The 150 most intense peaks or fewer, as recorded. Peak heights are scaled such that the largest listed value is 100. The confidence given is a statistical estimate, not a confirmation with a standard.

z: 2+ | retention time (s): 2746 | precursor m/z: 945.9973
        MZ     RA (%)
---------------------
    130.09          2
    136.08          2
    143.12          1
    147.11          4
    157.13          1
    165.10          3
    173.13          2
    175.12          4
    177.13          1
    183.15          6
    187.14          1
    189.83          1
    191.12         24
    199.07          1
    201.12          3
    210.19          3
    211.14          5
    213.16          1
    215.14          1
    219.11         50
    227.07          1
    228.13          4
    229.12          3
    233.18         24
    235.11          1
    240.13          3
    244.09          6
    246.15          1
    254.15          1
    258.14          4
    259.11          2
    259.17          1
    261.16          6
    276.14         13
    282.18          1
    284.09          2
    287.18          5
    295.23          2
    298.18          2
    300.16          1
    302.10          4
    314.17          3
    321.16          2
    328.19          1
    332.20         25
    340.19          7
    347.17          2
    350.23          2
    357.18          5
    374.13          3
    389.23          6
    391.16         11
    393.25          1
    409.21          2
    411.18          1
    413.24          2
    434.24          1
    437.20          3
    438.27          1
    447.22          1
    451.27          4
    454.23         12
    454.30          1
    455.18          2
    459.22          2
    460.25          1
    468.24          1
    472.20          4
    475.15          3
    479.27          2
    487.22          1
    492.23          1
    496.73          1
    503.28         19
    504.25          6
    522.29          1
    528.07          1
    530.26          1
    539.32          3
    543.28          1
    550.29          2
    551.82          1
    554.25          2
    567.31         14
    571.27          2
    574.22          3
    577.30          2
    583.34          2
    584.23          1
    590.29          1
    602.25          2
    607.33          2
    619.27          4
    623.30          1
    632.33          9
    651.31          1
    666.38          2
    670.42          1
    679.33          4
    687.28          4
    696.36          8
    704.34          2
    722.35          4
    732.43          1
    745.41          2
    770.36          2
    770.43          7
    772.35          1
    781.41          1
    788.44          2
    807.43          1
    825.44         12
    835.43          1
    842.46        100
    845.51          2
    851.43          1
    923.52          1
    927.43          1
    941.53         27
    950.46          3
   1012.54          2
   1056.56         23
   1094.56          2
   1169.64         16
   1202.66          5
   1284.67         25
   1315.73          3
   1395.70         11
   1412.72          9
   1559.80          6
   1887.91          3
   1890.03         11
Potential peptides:
1. AFLFQDLDVPLENLEK | near certain, 99%
Modified residues: none; Elemental formula: C88H135N19O27; Backbone bonds with an ion: 12 of 15; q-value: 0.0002; Residues the ladder does not order: A1-F2, N13-E15
Ion assignments: 130.09 is y1-NH3, 147.11 is y1, 183.15 is int. PL-CO, 191.12 is a2, 201.12 is int. DL-CO, 211.14 is int. PL, 219.11 is b2, 228.13 is int. NL, 229.12 is int. DL, 244.09 is int. QD, 258.14 is y2-H2O, 261.16 is int. FL, 328.19 is int. LDV, 332.20 is b3, 340.19 is int. PLE, 357.18 is int. QDL, 391.16 is int. FQD, 451.27 is a4, 454.23 is int. PLEN, 472.20 is int. QDLD, 479.27 is b4, 503.28 is y4, 504.25 is int. LFQD, 567.31 is int. PLENL, 590.29 is b5-NH3, 607.33 is b5, 632.33 is y5, 696.36 is int. PLENLE, 704.34 is b6-H2O, 722.35 is b6, 745.41 is y6, 825.44 is y7-NH3, 835.43 is b7, 842.46 is y7, 923.52 is y8-H2O, 941.53 is y8, 950.46 is b8, 1056.56 is y9, 1169.64 is y10, 1284.67 is y11, 1395.70 is y12-NH3, 1412.72 is y12, 1559.80 is y13

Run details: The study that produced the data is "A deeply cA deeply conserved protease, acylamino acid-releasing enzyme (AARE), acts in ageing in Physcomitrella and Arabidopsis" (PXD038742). Experimental condition: organism: Physcomitrella patens. The protein sample was treated with trypsin for digestion. Note that the instrument was Q Exactive.